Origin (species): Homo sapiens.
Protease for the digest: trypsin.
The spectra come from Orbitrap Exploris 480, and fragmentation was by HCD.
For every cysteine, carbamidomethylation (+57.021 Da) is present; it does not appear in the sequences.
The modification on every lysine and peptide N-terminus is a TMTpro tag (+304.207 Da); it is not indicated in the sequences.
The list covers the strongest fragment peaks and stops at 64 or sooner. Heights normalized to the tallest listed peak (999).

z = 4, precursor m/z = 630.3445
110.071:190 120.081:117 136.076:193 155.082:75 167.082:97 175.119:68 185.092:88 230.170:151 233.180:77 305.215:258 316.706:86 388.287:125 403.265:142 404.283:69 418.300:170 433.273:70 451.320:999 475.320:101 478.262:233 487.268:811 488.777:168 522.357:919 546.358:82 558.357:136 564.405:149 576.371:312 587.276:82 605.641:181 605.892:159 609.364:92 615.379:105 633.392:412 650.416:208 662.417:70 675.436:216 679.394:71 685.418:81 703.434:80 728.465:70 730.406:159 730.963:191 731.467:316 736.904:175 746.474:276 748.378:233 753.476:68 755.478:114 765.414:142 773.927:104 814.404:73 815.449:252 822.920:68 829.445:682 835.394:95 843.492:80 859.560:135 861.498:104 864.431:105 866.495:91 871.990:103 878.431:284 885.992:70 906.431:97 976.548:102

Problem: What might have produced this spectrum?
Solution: LGTVADSLRAS[Phospho]DGQLQAK
Conf.: 0.85
Lower-ranked matches: LGTVADS[Phospho]LRASDGQLQAK [0.10]
Positional isomers that this scan does not fully resolve.

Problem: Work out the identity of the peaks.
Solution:
- 451.320: y1
- 522.357: y2
- 633.392: y3-NH3
- 576.371: b3
- 878.431: b14++
- 746.474: b5
- 305.215: tag ion
- 675.436: b4
- 650.416: y3
- 736.904: b12-H3PO4++
- 418.300: b1
- 765.414: b13-H3PO4++
- 558.357: b3-H2O
- 861.498: b6
- 475.320: b2
- 609.364: b9++
- 843.492: b6-H2O
- 814.404: b13++
- 679.394: b11-H3PO4++
- 885.992: b15-H3PO4++
- 728.465: b5-H2O

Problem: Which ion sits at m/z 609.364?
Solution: m/z 609.364 is identified as b9++, representing the first 9 residues (LGTVADSLR), charge 2+.